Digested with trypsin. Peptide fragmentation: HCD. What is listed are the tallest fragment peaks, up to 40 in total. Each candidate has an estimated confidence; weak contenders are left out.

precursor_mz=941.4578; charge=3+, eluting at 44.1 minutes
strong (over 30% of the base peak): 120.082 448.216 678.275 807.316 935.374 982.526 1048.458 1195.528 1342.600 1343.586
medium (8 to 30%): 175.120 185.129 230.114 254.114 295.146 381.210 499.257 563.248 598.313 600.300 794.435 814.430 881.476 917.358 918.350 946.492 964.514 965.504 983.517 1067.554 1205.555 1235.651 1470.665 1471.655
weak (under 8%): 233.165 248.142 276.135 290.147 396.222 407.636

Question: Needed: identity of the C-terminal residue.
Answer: The residue is arginine (R).

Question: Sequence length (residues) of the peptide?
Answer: Its length is 26 residues.

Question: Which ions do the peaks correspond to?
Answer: 175.120 = y_1 +R, 290.147 = y_2 +D, 448.216 = y_4 +SA, 563.248 = y_5 +D, 678.275 = y_6 +D, 807.316 = y_7 +E, 935.374 = y_8 +Q, 1048.458 = y_9 +L, 1195.528 = y_10 +F, 1342.600 = y_11 +F, 1470.665 = y_12 +Q, 185.129 = b_2 +AL, 794.435 = b_8, 881.476 = b_9 +S, 982.526 = b_10 +T, 917.358 = y_8-H2O, 918.350 = y_8-NH3, 396.222 = b_4-H2O, 964.514 = b_10-H2O, 965.504 = b_10-NH3, 230.114 = internal TQ, 248.142 = internal QF-CO, 276.135 = internal QF, 295.146 = internal FF, 499.257 = internal PSSVQ, 120.082 = imm(F)

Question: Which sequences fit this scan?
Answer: ALTQPSPVSTPSSVQFFLQEDDSADR
P(correct): 99%
Close rivals: none

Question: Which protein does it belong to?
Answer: Anion exchange protein 2 (SLC4A2, P04920), residues 139 to 164.

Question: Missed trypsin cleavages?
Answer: No missed cleavages.

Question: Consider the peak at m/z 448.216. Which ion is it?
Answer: Peak m/z 448.216 -> y_4: the last 4 residues (SADR), charge 1+.